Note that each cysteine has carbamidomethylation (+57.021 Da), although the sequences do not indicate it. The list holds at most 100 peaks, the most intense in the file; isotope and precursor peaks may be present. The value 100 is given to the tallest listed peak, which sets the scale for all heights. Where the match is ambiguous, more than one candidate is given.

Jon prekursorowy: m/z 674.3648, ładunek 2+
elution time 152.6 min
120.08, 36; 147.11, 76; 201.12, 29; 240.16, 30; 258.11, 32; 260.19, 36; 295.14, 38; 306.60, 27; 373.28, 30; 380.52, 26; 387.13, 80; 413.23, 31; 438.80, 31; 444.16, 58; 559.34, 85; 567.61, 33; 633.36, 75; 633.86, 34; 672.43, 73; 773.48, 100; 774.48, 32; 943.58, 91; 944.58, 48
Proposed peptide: EGAM[Oxidation]GLTLGELLK
How sure: 0.99
Calculated mass: 1346.7116 Da; Error: +2.6 ppm; Share of listed intensity explained: 61%; Cleavages seen: 8 of 12; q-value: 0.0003; Source protein: Phospholipase D (LOC112287898, A9S9E2); Protein positions: 247-259; Neutral mass: 1346.715 Da; Order taken from the database: E1-A3, G5-L6, G9-E10
Labelled peaks: y1+ = 147.11, b3+ = 258.11, y2+ = 260.19, y3+ = 373.28, b4-H2O+ = 387.13, b5-H2O+ = 444.16, y5+ = 559.34, y6+ = 672.43, y7+ = 773.48, y7+ isotope = 774.48, y9+ = 943.58

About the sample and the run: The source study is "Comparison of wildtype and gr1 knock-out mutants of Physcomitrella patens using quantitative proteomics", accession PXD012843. Organism(s): Physcomitrium patens. Conditions of this sample: material: protonema; treatment: high light; time: 1 h; mixed genotypes: wild type background (plastid roGFP2 sensor line) and gr1 knockout. The proteins had been digested by trypsin. Fragmentation was carried out by HCD, with Q Exactive as the instrument.